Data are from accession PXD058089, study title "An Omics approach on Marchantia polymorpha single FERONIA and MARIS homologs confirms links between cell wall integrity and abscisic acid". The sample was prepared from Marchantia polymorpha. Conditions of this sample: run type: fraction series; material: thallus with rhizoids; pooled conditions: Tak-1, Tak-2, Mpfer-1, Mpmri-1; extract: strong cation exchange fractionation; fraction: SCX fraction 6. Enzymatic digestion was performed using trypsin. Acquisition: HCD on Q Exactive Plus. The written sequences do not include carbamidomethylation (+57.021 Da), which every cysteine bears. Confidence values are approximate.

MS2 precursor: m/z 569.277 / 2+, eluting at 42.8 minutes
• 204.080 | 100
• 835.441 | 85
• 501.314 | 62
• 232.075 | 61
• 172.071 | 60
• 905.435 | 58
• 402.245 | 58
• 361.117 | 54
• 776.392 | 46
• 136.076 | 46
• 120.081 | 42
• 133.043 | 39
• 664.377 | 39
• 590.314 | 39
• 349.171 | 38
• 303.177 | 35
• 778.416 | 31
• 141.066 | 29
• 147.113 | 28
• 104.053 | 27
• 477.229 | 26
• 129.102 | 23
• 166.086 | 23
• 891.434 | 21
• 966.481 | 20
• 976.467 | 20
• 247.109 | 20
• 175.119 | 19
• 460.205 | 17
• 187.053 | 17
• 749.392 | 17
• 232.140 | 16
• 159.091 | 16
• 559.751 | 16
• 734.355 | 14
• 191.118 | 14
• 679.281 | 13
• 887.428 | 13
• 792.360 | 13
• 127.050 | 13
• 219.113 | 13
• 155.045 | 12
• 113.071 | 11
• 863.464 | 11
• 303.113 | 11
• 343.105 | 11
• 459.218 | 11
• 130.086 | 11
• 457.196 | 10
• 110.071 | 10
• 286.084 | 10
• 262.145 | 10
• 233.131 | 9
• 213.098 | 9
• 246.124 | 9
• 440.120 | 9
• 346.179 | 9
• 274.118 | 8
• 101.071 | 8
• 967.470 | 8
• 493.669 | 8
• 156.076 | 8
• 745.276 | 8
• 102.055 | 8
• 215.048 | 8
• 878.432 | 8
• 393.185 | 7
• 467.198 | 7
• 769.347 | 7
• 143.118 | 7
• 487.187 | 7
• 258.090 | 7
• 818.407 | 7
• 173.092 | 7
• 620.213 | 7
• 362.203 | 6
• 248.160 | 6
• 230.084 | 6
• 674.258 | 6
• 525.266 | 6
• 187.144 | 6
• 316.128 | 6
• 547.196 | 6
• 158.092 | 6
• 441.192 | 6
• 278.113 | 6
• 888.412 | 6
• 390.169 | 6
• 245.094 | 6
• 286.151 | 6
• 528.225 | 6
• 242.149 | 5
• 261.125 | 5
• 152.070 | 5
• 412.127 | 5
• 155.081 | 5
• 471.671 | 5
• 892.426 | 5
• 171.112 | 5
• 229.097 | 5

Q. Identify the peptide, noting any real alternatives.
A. GNMGNYVVAGR
Match confidence: near certain, 99%

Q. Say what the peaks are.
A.
835.441: y8+
501.314: y5+
172.071: b2+
402.245: y4+
136.076: immonium Y
664.377: y6+
303.177: y3+
778.416: y7+
104.053: immonium M
966.481: y9+
175.119: y1+
232.140: y2+
155.045: b2-NH3+
303.113: b3+
343.105: b4-NH3+
286.084: b3-NH3+
818.407: y8-NH3+
620.213: b6-NH3+
158.092: y1-NH3+
286.151: y3-NH3+
Probable co-eluting peptide: CAEWLQSDK (2+, m/z 568.75): y1+ 147.113, b2+ 232.075, y3+ 349.171, b3+ 361.117, y4+ 477.229, b4+ 547.196, y5+ 590.314, y6+ 776.392, y7+ 905.435, y8+ 976.467